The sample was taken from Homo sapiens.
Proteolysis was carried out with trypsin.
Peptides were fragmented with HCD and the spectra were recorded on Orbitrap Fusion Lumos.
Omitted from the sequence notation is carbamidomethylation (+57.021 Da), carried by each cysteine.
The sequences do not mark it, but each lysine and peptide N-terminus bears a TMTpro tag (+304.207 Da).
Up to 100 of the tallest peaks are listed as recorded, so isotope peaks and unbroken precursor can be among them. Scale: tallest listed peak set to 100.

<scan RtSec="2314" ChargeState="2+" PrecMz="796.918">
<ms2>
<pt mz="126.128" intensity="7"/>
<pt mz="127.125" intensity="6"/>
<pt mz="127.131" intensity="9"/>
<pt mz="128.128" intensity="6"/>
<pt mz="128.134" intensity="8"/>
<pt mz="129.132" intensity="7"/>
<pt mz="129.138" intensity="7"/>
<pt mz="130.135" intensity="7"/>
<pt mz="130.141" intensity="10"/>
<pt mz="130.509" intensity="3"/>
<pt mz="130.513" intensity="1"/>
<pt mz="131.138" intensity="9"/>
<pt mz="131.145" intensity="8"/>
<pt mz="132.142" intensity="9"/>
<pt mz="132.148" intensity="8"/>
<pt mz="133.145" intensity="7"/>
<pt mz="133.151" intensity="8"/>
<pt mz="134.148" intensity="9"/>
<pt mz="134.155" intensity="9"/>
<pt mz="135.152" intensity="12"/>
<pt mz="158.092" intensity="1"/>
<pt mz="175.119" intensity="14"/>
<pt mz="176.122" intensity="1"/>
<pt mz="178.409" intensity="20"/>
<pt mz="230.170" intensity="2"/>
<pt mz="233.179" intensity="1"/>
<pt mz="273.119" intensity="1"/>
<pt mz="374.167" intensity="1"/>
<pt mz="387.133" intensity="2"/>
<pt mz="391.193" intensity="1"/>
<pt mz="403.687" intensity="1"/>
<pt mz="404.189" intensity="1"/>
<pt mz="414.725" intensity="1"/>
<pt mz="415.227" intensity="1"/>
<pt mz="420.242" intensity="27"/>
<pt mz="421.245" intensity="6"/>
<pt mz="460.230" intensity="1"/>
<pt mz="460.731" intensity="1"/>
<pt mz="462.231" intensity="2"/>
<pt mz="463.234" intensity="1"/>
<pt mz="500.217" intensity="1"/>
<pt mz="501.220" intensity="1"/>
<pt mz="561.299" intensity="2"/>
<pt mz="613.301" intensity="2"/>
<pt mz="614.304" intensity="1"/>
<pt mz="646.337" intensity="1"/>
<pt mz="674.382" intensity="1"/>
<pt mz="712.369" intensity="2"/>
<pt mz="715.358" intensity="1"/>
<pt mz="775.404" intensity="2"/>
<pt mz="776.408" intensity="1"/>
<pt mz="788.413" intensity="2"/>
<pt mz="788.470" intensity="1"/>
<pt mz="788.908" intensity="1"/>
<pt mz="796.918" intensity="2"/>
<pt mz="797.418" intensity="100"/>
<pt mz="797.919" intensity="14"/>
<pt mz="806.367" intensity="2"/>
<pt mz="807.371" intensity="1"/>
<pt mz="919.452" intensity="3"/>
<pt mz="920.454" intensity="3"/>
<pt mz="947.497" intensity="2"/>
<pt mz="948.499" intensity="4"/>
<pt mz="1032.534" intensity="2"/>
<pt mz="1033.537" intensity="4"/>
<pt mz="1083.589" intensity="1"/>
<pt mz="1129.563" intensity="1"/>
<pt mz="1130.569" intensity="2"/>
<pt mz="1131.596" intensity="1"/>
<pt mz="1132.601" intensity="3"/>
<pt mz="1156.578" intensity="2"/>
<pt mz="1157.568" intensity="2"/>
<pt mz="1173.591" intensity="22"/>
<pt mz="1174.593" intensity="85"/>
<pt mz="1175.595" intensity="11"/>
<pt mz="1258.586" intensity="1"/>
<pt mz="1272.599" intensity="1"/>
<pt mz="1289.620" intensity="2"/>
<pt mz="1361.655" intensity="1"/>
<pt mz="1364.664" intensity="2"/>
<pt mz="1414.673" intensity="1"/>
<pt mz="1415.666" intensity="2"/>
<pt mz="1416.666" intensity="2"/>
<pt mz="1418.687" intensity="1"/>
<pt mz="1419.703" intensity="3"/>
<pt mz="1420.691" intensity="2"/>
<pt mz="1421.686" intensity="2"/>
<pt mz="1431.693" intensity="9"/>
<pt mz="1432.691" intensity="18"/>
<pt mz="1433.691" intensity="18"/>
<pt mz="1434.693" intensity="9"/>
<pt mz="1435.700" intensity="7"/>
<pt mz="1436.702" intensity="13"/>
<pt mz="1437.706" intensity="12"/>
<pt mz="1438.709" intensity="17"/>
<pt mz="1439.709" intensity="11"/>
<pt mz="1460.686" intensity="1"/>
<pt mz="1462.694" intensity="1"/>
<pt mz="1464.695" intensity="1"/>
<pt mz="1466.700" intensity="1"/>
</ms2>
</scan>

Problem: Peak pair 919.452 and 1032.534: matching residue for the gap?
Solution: Observed 113.082, residue mass 113.084, matched to leucine or isoleucine (L/I).

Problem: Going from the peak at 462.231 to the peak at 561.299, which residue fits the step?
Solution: A residue mass of 99.068, that of valine (V), matches the observed gap of 99.068.

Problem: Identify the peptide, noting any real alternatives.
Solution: DPECLLVATDR (confident, 99%)

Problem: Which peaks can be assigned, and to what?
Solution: reporter (126.128), reporter (127.125), reporter (127.131), reporter (128.128), reporter (128.134), reporter (129.132), reporter (129.138), reporter (130.135), reporter (130.141), reporter (131.138), reporter (131.145), reporter (132.142), reporter (132.148), reporter (133.145), reporter (133.151), reporter (134.148), reporter (134.155), reporter (135.152), y1-NH3 (158.092), y1 (175.119), y1 iso1 (176.122), y2-NH3 (273.119), y3-NH3 (374.167), PEC internal (387.133), y3 (391.193), b1 (420.242), b1 iso1 (421.245), y4 (462.231), y4 iso1 (463.234), PECL internal (500.217), PECL internal iso1 (501.220), y5 (561.299), PECLL internal (613.301), PECLL internal iso1 (614.304), b3 (646.337), y6 (674.382), PECLLV internal (712.369), precursor++ (796.918), b4 (806.367), b4 iso1 (807.371), b5 (919.452), b5 iso1 (920.454), y8 (947.497), b6 (1032.534), b7 (1131.596), y10 (1173.591)

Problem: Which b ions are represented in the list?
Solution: b1, b3, b4, b5, b6 and b7.

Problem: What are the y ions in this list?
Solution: y1, y3, y4, y5, y6, y8 and y10.